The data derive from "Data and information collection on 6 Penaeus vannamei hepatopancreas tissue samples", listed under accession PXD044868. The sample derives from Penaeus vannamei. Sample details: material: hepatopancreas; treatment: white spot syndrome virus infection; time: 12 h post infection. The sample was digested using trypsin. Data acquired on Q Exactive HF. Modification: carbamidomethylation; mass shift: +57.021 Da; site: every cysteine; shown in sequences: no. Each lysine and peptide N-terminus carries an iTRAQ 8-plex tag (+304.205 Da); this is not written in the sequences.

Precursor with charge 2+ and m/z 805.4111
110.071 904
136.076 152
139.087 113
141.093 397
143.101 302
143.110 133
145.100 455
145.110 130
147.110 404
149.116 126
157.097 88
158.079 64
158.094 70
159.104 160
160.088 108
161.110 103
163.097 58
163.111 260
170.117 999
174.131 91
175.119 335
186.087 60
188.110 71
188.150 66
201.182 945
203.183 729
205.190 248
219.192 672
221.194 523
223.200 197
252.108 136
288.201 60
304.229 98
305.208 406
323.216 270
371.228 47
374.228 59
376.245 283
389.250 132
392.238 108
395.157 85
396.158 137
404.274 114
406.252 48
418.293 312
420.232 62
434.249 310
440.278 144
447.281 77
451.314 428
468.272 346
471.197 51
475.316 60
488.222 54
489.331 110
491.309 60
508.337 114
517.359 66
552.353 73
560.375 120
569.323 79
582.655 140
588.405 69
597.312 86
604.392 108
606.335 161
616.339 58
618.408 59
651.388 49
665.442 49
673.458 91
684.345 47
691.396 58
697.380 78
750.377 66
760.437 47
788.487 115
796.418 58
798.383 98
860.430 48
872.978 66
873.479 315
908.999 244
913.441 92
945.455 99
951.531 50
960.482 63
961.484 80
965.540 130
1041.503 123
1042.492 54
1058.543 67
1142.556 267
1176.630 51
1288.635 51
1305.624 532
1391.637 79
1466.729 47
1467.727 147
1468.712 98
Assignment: YTQYTMETLR, highly likely
Chemical formula: C64[13C]7H112N17[15N]O22S
Theoretical neutral mass: 1608.8124 Da
Error: -3.0 ppm
Matched intensity: 12%
Bond coverage: 8 of 9
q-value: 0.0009
Source protein: Alpha-actinin, sarcomeric (C7M84_009022, A0A3R7SS49)
Position in protein: 20-29
Species: Penaeus vannamei
Precursor neutral mass: 1608.808 Da
Peak identities:
* 136.076 = immonium Y
* 158.094 = y1-NH3
* 175.119 = y1
* 288.201 = y2
* 389.250 = y3
* 440.278 = a1
* 468.272 = b1
* 569.323 = b2
* 697.380 = b3
* 750.377 = y6
* 796.418 = p-H2O^2
* 860.430 = b4
* 913.441 = y7
* 961.484 = b5
* 1041.503 = y8
* 1142.556 = y9